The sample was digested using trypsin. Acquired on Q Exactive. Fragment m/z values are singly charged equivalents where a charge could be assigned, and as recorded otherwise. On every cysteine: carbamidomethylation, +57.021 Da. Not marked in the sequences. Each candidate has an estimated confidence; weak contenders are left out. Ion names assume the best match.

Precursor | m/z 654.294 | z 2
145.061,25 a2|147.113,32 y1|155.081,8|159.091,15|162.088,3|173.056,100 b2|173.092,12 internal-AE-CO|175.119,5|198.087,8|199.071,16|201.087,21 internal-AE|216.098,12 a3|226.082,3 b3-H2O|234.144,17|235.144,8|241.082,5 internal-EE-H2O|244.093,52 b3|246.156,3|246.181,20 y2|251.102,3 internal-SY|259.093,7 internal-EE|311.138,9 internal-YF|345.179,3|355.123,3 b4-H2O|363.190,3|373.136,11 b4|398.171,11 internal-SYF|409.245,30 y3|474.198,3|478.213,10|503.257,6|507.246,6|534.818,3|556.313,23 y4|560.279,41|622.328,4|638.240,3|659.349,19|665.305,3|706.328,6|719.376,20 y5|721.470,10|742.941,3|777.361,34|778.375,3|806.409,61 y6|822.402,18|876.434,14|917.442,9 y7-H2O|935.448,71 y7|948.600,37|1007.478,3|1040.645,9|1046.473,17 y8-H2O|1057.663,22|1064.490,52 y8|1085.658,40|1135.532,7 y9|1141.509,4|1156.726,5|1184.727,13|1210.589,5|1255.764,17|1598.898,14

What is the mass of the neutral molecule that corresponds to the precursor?
(m/z − 1.00728) × 2 = 1306.573 Da.

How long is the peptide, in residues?
11 residues in total.

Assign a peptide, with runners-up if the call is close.
DGAEESYFYVK, probability 99%

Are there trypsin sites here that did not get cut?
No missed sites.

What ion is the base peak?
m/z 173.056 is assigned as b2, that is, the first 2 residues (DG), charge 1+.